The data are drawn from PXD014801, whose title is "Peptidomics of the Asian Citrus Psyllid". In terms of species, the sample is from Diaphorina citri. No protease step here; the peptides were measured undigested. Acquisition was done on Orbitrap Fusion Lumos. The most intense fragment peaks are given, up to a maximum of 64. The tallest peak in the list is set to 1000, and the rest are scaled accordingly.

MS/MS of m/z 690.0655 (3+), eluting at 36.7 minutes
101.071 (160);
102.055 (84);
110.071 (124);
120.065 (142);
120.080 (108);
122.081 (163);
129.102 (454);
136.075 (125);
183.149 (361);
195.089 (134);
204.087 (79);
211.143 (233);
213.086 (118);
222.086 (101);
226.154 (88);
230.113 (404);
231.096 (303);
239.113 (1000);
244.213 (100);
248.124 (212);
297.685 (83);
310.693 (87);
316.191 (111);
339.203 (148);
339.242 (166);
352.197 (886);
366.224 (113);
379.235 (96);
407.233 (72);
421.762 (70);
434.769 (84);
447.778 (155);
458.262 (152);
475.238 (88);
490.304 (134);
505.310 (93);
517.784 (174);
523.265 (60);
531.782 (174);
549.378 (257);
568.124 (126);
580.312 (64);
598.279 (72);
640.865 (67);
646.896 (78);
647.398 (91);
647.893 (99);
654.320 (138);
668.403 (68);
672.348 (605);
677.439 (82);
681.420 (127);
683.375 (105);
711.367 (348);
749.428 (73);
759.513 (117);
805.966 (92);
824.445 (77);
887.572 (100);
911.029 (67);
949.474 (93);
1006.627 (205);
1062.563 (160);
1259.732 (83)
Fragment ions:
120.065: y1+
248.124: y2+
458.262: y4+
668.403: y6+
1006.627: y9+
239.113: b2+
352.197: b3+
949.474: b8+
475.238: b8++
1062.563: b9+
531.782: b9++
580.312: b10++
749.428: b13++
805.966: b14++
911.029: b16++
102.055: y1-H2O+
230.113: y2-H2O+
231.096: y2-NH3+
523.265: b9-NH3++
183.149: int. IP-CO
211.143: int. IP
226.154: int. PK
339.203: int. PIQ
549.378: int. PIKPI
598.279: int. PKENE
711.367: int. PKENEL
101.071: immonium Q
110.071: immonium H
ID: THIPKENELPIKPIPIQT (prob. 0.99)
Calculated mass: 2067.1728 Da
Precursor mass error: +0.9 ppm
Share of listed intensity explained: 56%
Precursor neutral mass: 2067.175 Da